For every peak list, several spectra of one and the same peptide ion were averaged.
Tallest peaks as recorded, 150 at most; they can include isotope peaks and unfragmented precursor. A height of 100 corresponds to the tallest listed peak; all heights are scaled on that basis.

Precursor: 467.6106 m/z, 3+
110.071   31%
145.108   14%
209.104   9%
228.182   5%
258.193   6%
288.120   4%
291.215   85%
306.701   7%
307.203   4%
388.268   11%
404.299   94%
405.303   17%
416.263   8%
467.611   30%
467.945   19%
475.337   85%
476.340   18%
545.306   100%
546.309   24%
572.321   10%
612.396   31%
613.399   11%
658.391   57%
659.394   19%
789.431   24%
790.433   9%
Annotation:
110.071,imm. H
145.108,whole tag
209.104,int(HA)
258.193,b_1
288.120,int(TGE)
291.215,y_1
306.701,y_4++
307.203,y_4++ 13C
388.268,a_3
404.299,y_2
405.303,y_2 13C
416.263,b_3
467.611,precursor+++
467.945,precursor+++ 13C
475.337,y_3
476.340,y_3 13C
545.306,b_4
546.309,b_4 13C
572.321,y_9++
612.396,y_4
613.399,y_4 13C
658.391,b_5
659.394,b_5 13C
789.431,b_6
790.433,b_6 13C
Matches:
1. (itraq4)-ITGEIMHALK(itraq4)	99%
Calculated monoisotopic mass: 1399.8101 Da
Explained intensity: 99%
Residues the ladder does not order: T2-G3

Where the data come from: Organism: Plasmodium falciparum. For these spectra the fragmentation method was HCD.